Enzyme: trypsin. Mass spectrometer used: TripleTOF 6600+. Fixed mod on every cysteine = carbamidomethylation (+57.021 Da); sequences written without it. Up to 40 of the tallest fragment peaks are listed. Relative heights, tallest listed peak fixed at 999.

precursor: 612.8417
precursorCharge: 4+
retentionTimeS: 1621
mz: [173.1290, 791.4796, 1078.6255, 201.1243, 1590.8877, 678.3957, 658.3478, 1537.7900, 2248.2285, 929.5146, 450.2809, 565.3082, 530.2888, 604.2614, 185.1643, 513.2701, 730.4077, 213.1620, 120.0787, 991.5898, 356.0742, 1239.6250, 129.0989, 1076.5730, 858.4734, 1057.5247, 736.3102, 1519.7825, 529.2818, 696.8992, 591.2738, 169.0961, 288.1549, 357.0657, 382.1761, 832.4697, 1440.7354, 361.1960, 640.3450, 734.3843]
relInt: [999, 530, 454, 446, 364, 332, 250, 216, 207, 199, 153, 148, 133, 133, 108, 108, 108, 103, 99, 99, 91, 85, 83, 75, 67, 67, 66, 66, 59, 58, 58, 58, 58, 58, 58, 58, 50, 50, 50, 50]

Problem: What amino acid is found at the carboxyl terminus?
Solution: Lysine, symbol K.

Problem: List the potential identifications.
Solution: SLSTNKVQPTNSISSIIIDFRK, 0.99

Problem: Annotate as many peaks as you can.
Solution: 173.13 [a2], 791.48 [y6], 1078.63 [y9], 201.12 [b2], 1590.89 [y14], 678.40 [y5], 2248.23 [y20], 450.28 [y3], 565.31 [y4], 513.27 [internal PTNSI], 730.41 [b7], 120.08 [Imm-F], 991.59 [y8], 1239.63 [b12-H2O], 858.47 [b8], 696.90 [y12^2+], 288.15 [b3], 1440.74 [b14-NH3]

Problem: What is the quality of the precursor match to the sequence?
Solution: Error -0.3 ppm vs. calculated m/z 612.8419.

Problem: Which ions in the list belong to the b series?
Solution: b2, b3, b7 and b8.

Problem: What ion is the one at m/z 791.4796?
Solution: m/z 791.4796 corresponds to y6, i.e. the last 6 residues (IIDFRK), charge 1+.